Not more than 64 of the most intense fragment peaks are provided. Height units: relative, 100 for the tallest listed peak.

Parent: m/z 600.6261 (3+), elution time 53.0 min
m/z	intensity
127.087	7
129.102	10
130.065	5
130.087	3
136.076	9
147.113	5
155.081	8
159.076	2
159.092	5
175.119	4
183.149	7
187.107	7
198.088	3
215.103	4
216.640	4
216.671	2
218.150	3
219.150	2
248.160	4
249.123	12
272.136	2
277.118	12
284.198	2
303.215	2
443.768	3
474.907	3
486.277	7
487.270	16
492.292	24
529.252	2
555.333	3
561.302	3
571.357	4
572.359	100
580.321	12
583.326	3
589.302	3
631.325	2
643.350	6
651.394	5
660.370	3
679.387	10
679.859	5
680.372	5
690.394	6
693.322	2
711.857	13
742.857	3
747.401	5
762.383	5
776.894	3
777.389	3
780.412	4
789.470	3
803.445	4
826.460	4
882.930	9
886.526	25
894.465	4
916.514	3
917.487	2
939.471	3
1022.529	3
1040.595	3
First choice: FETPGVM[Oxidation]QFSVEEKR (99%)
Intensity explained: 16%; Protein match: 2-oxoglutarate dehydrogenase-like, mitochondrial (Ogdhl, E9Q7L0); Observed mass: 1798.856 Da
Peak assignments: 175.119: y1; 303.215: y2; 561.302: y4; 660.370: y5; 747.401: y6; 894.465: y7; 1022.529: y8; 711.857: y12^2+; 474.907: y12^3+; 762.383: y13^2+; 277.118: b2; 679.859: y12-CH4SO^2+; 249.123: a2

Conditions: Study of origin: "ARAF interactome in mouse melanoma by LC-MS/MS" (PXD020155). The sample material stems from Mus musculus. Experimental condition: strain: NRAS-mutated mouse melanoma cells; material: cultured melanoma cells; medium: HAM F-12 with 10% fetal bovine serum; extract: anti-ARAF immunoprecipitation, on-bead tryptic digest. The protein sample was treated with trypsin for digestion. Recorded with HCD fragmentation (instrument: Q Exactive HF-X).